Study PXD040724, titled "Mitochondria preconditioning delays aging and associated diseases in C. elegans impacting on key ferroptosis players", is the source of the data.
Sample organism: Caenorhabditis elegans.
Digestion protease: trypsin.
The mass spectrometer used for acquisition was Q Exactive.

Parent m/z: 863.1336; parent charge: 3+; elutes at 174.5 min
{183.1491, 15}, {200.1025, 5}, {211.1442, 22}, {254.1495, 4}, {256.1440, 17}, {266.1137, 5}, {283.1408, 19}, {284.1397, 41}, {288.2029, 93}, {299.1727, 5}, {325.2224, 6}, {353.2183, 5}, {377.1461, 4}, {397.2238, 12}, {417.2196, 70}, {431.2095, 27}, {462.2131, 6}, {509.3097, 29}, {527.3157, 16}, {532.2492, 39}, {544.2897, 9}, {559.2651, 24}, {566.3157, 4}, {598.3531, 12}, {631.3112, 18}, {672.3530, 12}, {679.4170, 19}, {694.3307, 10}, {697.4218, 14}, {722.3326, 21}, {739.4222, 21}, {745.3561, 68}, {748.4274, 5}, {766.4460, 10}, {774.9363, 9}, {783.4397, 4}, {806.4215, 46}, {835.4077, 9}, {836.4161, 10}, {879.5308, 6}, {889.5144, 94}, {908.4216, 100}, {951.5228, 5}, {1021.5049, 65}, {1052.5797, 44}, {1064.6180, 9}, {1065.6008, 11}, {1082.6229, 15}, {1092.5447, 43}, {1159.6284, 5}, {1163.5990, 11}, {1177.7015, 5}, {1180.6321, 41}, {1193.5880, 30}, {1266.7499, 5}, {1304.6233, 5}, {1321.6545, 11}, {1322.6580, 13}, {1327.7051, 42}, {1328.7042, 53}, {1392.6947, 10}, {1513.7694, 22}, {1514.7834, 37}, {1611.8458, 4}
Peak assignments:
int. AQ: 200.1025
b3-H2O: 254.1495
int. IAGG: 299.1727
b4-H2O: 353.2183
y4: 417.2196
b6-H2O: 509.3097
b6: 527.3157
y5: 532.2492
y6: 631.3112
b8-H2O: 679.4170
b8: 697.4218
y7: 745.3561
b9-H2O: 766.4460
b10-H2O: 879.5308
y8: 908.4216
y9: 1021.5049
b13-H2O: 1064.6180
b13: 1082.6229
y10: 1092.5447
b14-H2O: 1177.7015
y11: 1193.5880
b15: 1266.7499
y12-NH3: 1304.6233
y12: 1321.6545
y12 13C: 1322.6580
y13: 1392.6947
Match: LGTVGVGLSIAGGIAQTALYNVDGGQR, probability 99%
Modifications: none
Elemental formula: C112H187N33O37
Calculated monoisotopic mass: 2586.3766 Da
Precursor mass error: +0.9 ppm
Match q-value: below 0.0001